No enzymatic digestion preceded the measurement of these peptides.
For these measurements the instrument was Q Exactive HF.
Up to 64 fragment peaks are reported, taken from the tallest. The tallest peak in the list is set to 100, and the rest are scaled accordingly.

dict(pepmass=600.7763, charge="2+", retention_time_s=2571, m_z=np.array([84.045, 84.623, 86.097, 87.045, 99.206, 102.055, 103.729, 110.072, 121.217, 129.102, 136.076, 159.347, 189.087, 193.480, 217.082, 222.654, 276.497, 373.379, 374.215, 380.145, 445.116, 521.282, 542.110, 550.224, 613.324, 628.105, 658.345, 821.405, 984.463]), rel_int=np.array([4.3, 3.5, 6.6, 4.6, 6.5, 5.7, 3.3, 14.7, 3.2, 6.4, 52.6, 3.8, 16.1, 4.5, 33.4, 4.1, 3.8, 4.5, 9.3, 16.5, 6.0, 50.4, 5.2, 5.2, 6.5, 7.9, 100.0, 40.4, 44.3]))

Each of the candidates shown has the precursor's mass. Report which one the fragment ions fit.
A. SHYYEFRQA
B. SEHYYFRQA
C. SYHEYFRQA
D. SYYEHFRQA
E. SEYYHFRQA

Answer: E
Matching b and y ions: 2 for A, 4 for B, 2 for C, 3 for D and 7 for E.

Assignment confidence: high, 99%
Peak identities: imm. E-H2O at 84.05 | imm. E at 102.06 | imm. H at 110.07 | imm. Y at 136.08 | a2 at 189.09 | b2 at 217.08 | y3 at 374.22 | b3 at 380.15 | y4 at 521.28 | y5 at 658.35 | y6 at 821.41 | y7 at 984.46